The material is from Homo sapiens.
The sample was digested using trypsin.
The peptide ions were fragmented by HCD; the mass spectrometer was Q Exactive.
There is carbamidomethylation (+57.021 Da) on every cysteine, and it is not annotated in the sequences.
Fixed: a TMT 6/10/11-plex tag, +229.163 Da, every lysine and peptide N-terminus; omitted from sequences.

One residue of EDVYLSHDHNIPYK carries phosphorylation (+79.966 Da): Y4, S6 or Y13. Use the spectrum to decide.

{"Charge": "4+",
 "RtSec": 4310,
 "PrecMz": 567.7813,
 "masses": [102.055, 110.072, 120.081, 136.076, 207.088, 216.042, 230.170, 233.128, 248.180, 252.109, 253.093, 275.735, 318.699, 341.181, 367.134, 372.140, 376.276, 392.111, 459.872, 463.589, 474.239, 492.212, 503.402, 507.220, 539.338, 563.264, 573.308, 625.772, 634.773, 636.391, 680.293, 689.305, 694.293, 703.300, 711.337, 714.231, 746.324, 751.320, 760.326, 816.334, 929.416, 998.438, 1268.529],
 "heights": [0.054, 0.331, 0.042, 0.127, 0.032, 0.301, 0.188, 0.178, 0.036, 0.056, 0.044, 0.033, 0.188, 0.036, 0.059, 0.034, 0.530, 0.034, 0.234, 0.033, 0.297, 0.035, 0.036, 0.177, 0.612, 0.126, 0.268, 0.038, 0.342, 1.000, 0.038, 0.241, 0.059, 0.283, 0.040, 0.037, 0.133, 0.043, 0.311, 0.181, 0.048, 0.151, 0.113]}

The peptide is EDVY(ph)LSHDHNIPYK, with the modification on Y4. Fits Y4, not S6: b4 at 816.334 and b5 at 929.416. Checked against y2 at 539.338, b8++ at 634.773 and y3 at 636.391: Y4 fits, no fit for Y13.

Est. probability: 99%
Identified fragments: y3 (636.391), y2 (539.338), y1 (376.276), b8++ (634.773), Imm-H (110.072), b10++ (760.326), Imm-Y(ph) (216.042), b2 (474.239), b9++ (703.300), b3 (573.308), y3++ (318.699), whole tag (230.170), b4 (816.334), b10+++ (507.220), b6-H2O (998.438), Imm-Y (136.076), b8 (1268.529), internal-DHN (367.134), b9-H2O++ (694.293), internal-HN (252.109), Imm-E (102.055), b5 (929.416), internal-HD (253.093), b10-H2O++ (751.320), b8-H2O++ (625.772)